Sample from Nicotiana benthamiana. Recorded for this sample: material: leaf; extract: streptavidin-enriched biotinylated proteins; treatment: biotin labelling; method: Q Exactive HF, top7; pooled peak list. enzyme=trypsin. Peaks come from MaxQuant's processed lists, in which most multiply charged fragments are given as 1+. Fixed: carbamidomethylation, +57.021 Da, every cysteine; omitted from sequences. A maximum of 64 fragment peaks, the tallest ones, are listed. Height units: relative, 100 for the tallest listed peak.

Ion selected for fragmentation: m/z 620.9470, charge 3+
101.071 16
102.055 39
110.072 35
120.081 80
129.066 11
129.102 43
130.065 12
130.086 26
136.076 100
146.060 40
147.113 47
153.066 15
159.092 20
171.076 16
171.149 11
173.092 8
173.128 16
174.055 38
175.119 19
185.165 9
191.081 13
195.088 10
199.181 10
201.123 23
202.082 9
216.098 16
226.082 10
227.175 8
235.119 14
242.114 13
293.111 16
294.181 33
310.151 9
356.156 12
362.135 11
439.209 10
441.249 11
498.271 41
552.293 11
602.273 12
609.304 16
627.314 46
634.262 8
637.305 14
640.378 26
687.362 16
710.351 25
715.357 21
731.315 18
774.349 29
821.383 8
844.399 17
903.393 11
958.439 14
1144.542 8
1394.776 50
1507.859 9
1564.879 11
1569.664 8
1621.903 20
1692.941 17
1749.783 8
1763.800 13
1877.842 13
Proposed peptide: IPHGFYENEM[Oxidation]EGFFK (confident, 99%)
Modifications: oxidation on M10 | Elemental formula: C87H117N19O25S | Calculated monoisotopic mass: 1859.8189 Da | Bonds covered: 10 of 14 | Precursor neutral mass: 1859.819 Da
Fragment ions: 102.055 = Imm-E, 110.072 = Imm-H, 120.081 = Imm-F, 129.102 = y1-H2O, 130.086 = y1-NH3, 136.076 = Imm-Y, 147.113 = y1, 195.088 = int(HG), 235.119 = int(PH), 293.111 = int(YE), 294.181 = y2, 439.209 = int(PHGF), 441.249 = y3, 498.271 = y4, 552.293 = b5, 602.273 = int(PHGFY), 609.304 = y5-H2O, 627.314 = y5, 687.362 = a6, 710.351 = y6-CH4SO, 715.357 = b6, 731.315 = int(PHGFYE), 774.349 = y6, 844.399 = b7, 903.393 = y7, 958.439 = b8